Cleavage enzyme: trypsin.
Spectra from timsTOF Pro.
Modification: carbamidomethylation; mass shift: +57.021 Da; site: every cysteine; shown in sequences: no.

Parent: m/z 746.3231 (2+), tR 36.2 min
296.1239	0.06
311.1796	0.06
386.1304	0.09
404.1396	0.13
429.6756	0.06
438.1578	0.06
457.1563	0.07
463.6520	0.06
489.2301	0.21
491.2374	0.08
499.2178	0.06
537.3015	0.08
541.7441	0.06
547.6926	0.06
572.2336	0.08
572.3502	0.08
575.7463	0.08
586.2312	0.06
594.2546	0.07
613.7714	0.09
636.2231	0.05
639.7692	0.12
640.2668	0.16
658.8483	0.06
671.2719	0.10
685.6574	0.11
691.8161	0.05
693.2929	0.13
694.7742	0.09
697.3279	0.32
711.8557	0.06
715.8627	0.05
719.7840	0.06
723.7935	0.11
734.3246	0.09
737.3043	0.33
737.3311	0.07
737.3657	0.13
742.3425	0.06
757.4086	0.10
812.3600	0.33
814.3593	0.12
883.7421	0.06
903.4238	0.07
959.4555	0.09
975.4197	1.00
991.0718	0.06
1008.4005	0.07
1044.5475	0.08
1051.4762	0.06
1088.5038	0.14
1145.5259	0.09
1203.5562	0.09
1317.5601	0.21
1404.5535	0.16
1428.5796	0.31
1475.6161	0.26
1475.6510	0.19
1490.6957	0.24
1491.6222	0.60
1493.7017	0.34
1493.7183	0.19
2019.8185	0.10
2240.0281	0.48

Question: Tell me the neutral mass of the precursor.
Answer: 1490.632 Da, where the mass equals 2 times (m/z − 1.00728).

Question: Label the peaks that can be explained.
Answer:
| m/z | ion |
|---|---|
| 537.3015 | y4 |
| 697.3279 | y5 |
| 812.3600 | y6 |
| 975.4197 | y7 |
| 1088.5038 | y8 |
| 1145.5259 | y9 |
| 404.1396 | b5 |
| 386.1304 | b5-H2O |
| 499.2178 | b6-H2O |

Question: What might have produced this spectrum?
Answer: SSDGGLYDCQVYK
ID confidence: 0.99

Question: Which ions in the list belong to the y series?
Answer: y4, y5, y6, y7, y8 and y9.